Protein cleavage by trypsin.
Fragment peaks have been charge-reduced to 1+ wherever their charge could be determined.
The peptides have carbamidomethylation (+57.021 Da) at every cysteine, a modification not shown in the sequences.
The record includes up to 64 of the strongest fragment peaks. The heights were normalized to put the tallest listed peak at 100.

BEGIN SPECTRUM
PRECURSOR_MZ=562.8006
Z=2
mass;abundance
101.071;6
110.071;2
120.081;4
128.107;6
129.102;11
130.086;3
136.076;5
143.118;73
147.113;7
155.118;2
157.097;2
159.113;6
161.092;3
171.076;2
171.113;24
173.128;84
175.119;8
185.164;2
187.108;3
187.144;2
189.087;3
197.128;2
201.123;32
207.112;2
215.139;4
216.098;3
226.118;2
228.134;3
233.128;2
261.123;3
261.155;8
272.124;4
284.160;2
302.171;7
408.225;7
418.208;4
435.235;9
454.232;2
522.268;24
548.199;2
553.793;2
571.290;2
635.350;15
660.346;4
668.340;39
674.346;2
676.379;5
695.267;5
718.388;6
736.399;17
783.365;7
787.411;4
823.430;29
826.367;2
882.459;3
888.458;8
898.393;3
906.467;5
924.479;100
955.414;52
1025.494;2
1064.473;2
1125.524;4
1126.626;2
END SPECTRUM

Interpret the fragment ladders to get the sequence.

With a charge of 2+, the precursor at m/z 562.8006 amounts to 1123.587 Da as a neutral molecule.

We read the y series from the C-terminus, starting from water plus a proton (19.018):
y1 175.119: +156.101 = R
y3 435.235: +260.116 = perhaps L/I + M(+15.99), or P + Y (order unknown)
y4 522.268: +87.033 = S
y5 635.350: +113.082 = L/I
y6 736.399: +101.049 = T
y7 823.430: +87.031 = S
y8 924.479: +101.049 = T
Between the last y ion and the whole peptide (MH+): 200.11 = perhaps L/I + S, or T + V (order unknown)

b ladder from the N-terminus, baseline proton = 1.007:
b2 201.123: +200.116 = perhaps L/I + S, or T + V (order unknown)
b3 302.171: +101.048 = T

Reading, N- to C-terminus: [gap 200.116]TSTLS[gap 260.116]R (unresolved stretches are given as masses). Read L as L or I.

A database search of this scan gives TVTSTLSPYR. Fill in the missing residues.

TV weighs 200.116, for the gap of 200.116.
PY weighs 260.116, for the gap of 260.116.
Total: 1123.587 Da calculated, 1123.587 Da from the precursor.

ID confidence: 0.99
Explained peaks: y1 175.119, y3 435.235, y4 522.268, y5 635.350, y6 736.399, y7 823.430, y8 924.479, b2 201.123, b3 302.171, y3-NH3 418.208, y6-H2O 718.388, y8-H2O 906.467, y8-NH3 2+ 454.232, b3-H2O 284.160, a2 173.128, prec-H2O 2+ 553.793, int TS-CO 161.092, int TS-H2O 171.076, int TL-CO 187.144, int TS 189.087, int TL-H2O 197.128, int TL 215.139, int PY-CO 233.128, int PY 261.123, imm(Y) 136.076